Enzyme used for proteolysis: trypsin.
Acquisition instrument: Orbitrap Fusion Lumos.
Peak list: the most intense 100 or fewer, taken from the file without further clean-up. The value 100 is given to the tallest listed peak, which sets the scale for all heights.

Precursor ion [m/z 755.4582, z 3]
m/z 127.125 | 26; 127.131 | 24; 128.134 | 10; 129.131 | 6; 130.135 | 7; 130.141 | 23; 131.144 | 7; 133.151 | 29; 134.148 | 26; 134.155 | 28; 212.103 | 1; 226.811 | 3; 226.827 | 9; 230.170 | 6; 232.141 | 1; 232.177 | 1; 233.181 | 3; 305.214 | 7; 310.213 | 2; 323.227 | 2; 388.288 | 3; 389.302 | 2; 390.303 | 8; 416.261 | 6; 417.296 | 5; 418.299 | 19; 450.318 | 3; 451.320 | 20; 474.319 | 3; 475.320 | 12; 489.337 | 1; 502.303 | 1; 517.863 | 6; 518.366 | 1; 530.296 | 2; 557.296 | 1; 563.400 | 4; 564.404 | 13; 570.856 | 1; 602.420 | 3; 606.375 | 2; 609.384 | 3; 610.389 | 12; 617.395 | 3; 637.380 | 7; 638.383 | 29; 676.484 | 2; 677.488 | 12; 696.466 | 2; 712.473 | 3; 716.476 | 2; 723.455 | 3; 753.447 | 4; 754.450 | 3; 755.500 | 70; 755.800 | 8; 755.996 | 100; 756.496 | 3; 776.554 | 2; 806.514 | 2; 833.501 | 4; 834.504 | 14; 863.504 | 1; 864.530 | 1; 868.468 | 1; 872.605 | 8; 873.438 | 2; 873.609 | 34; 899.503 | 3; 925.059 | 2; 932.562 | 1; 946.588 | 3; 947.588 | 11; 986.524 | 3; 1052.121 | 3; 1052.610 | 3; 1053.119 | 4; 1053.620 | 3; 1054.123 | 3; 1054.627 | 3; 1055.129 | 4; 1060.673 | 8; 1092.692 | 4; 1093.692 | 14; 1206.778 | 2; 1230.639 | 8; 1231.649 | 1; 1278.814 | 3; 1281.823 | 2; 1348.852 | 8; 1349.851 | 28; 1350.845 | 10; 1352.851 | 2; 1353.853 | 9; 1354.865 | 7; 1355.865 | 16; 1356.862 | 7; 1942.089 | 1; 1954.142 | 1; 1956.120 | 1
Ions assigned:
* 416.261 = y3
* 873.438 = y8
* 986.524 = y9
* 1230.639 = y11
* 418.299 = b1
* 489.337 = b2
* 602.420 = b3
* 517.863 = b4 2+
* 696.466 = b7 2+
* 925.059 = b12 2+
* 390.303 = a1
* 305.214 = whole tag
* 127.125 = reporter
* 127.131 = reporter
* 128.134 = reporter
* 129.131 = reporter
* 130.135 = reporter
* 130.141 = reporter
* 131.144 = reporter
* 133.151 = reporter
* 134.148 = reporter
* 134.155 = reporter
* 518.366 = b4 2+ M+1
* 1231.649 = y11 M+1
Possible sequences:
- (tmtpro)-LAIK(tmtpro)PFISPASN(deam)QIR (70%)
- something unlisted (30%)
Precursor neutral mass: 2263.353 Da